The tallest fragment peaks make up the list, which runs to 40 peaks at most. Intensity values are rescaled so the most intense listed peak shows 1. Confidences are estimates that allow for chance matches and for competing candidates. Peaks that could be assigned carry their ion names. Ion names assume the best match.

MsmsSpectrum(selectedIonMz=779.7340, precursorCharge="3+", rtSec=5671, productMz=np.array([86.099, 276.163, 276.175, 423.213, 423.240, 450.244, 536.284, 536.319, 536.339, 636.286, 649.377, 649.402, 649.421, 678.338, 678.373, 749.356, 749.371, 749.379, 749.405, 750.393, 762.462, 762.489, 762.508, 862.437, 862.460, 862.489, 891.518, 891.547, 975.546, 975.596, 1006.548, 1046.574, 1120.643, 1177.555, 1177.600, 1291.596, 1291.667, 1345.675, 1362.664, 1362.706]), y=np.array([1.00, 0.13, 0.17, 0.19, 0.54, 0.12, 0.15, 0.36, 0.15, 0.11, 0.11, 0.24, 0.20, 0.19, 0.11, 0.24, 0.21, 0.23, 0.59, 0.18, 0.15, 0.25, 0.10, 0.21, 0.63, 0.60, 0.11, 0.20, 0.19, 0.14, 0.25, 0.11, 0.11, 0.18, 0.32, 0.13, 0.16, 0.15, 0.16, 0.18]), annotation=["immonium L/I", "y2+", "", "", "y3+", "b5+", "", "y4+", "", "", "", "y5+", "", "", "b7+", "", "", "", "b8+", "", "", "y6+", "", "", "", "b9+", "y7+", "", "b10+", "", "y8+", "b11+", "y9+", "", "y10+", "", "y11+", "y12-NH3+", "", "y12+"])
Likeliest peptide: IAGHAIDALLANGNDELLLFTR - 0.99
Modifications: none | Elemental formula: C104H169N29O32 | Calculated mass: 2336.2488 Da | Precursor error: -29.4 ppm | Explained intensity: 58% | Backbone bonds with an ion: 15 of 21 | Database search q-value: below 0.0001 | From protein: NAD(P)-binding domain-containing protein (Lreu_1875, A5VMN8) | Position in protein: 14-35 | Species: Limosilactobacillus reuteri | Measured neutral mass: 2336.180 Da

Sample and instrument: Cells removed by repeated centrifugation and 0.45 µm filtration; vesicles pelleted by ultracentrifugation. Pellets lysed by pressure in n-propanol/ammonium bicarbonate; pressure-cycling trypsin digestion; C18 nano-LC 180 min gradient, TripleTOF 5600 data-dependent MS/MS. Sample details: organism: Lactobacillus reuteri; strain: ATCC 23272; material: cell pellet; time: 60 h growth; medium: MRS broth, anaerobic. Peptides were generated by digestion with trypsin. MS used: TripleTOF 5600.